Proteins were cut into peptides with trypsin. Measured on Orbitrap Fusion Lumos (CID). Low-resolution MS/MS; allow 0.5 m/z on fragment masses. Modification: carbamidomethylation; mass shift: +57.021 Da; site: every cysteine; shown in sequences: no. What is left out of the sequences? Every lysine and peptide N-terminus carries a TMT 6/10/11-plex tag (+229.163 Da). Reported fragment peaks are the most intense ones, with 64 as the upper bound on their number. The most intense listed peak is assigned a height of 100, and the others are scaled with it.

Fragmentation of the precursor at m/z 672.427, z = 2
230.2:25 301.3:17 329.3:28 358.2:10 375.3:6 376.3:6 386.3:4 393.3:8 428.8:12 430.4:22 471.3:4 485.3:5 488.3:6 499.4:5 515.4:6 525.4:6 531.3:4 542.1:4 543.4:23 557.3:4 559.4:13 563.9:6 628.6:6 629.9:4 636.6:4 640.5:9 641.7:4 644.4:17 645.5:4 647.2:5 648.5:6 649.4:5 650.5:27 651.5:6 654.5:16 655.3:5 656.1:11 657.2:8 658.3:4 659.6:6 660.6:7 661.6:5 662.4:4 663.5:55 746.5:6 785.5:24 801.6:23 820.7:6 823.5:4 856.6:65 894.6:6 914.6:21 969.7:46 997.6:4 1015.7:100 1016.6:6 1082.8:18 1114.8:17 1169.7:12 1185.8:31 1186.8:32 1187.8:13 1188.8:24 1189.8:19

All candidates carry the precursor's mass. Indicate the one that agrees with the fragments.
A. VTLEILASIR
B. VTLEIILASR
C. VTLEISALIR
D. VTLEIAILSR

VTLEIAILSR, candidate D. Matched ions (b and y): 11 for A, 10 for B, 9 for C and 14 for D.

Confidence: firm, 99%
Peaks accounted for: 301.3 (a1), 329.3 (b1), 358.2 (y3-NH3), 375.3 (y3), 430.4 (b2), 471.3 (y4-NH3), 488.3 (y4), 515.4 (a3), 525.4 (b3-H2O), 543.4 (b3), 559.4 (y5), 644.4 (a4), 654.5 (b4-H2O or y6-H2O), 663.5 (p-H2O^2+), 785.5 (b5), 801.6 (y7), 856.6 (b6), 914.6 (y8), 969.7 (b7), 997.6 (y9-H2O), 1015.7 (y9), 1016.6 (y9 13C), 1082.8 (b8), 1169.7 (b9)